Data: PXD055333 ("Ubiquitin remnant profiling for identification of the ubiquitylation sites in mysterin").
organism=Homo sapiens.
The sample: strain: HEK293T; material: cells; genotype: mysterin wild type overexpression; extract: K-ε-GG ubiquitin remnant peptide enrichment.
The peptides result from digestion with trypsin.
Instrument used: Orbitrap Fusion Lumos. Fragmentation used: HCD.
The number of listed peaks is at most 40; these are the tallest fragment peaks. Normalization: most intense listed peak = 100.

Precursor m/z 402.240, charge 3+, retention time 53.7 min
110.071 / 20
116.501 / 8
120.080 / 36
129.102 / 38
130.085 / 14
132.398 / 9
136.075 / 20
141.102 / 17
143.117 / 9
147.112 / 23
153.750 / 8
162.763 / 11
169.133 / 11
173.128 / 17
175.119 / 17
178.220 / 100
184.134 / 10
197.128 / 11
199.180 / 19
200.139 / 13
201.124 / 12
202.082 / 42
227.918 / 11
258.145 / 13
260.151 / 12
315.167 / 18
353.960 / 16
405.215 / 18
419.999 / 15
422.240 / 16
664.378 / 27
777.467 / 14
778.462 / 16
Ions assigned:
y1 147.112
y3 422.240
y4 664.378
y5 777.467
b2 201.124
b3 315.167
y1-H2O 129.102
y1-NH3 130.085
y3-NH3 405.215
a2 173.128
Imm-F 120.080
Proposed peptide: ISNIIK(gg)QFK (prob. 0.99)
Share of listed intensity explained: 36% | Bonds covered: 6 of 8 | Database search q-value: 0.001